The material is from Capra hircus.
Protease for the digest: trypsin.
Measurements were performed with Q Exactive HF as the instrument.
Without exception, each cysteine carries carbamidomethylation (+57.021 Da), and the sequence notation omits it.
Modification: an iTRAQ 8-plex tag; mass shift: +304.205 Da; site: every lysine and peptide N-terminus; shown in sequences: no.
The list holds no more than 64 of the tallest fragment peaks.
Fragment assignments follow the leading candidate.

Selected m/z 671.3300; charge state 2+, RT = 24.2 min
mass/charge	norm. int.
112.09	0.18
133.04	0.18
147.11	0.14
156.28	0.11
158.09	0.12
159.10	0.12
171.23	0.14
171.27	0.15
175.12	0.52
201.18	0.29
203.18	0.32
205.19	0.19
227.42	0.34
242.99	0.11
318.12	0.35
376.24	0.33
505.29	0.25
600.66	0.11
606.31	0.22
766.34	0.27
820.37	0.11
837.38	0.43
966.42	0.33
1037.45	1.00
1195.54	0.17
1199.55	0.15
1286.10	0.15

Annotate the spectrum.
- y1, 175.12
- y5, 606.31
- y6, 766.34
- y7, 837.38
- y8, 966.42
- b1, 376.24
- b2, 505.29
- y1-NH3, 158.09
- y2-NH3, 318.12
- immonium R-NH3, 112.09
- immonium C(cam), 133.04

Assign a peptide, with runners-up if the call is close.
* AEACGTLCR | 99%

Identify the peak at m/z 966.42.
Ion: y8. m/z: 966.42. Corresponds to the last 8 residues (EACGTLCR), charge 1+.

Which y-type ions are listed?
y1, y5, y6, y7 and y8.

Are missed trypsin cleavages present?
None present.

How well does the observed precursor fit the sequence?
The m/z calculates to 671.3315, so the error is -2.2 ppm.